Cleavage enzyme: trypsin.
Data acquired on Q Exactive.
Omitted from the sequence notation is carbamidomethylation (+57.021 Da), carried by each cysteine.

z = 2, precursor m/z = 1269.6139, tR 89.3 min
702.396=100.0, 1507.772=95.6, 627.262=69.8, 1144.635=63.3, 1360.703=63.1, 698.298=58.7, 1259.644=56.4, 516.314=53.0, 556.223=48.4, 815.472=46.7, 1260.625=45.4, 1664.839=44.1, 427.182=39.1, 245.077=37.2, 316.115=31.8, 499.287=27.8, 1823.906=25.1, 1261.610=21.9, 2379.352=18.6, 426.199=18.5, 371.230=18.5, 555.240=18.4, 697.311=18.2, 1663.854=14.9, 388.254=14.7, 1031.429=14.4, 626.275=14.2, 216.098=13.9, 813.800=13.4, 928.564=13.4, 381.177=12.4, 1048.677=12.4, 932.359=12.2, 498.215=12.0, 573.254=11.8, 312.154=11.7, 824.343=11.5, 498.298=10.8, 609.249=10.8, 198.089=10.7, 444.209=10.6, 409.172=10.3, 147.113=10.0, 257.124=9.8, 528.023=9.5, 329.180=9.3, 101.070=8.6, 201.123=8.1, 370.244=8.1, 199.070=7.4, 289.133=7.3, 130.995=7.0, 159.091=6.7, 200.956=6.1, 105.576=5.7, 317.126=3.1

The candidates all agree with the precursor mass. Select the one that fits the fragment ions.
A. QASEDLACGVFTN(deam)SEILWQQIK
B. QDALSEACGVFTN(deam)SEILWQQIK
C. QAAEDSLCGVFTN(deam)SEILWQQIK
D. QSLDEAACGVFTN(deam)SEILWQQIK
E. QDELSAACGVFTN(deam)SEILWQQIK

Which one? D, QSLDEAACGVFTN(deam)SEILWQQIK.

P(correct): 99%
Annotation: 147.113 is y1, 388.254 is y3, 516.314 is y4, 702.396 is y5, 815.472 is y6, 928.564 is y7, 1144.635 is y9, 1259.644 is y10, 1360.703 is y11, 1507.772 is y12, 1663.854 is y14, 1823.906 is y15, 216.098 is b2, 329.180 is b3, 444.209 is b4, 573.254 is b5, 1031.429 is b10, 370.244 is y3-H2O, 371.230 is y3-NH3, 499.287 is y4-NH3, 198.089 is b2-H2O, 199.070 is b2-NH3, 312.154 is b3-NH3, 426.199 is b4-H2O, 427.182 is b4-NH3, 555.240 is b5-H2O, 556.223 is b5-NH3, 626.275 is b6-H2O, 627.262 is b6-NH3, 697.311 is b7-H2O, 698.298 is b7-NH3, 101.070 is a1, 1260.625 is precursor-H2O²⁺, 201.123 is internal-SL, 245.077 is internal-DE, 257.124 is internal-QQ, 316.115 is internal-DEA, 317.126 is internal-CGV, 159.091 is Imm-W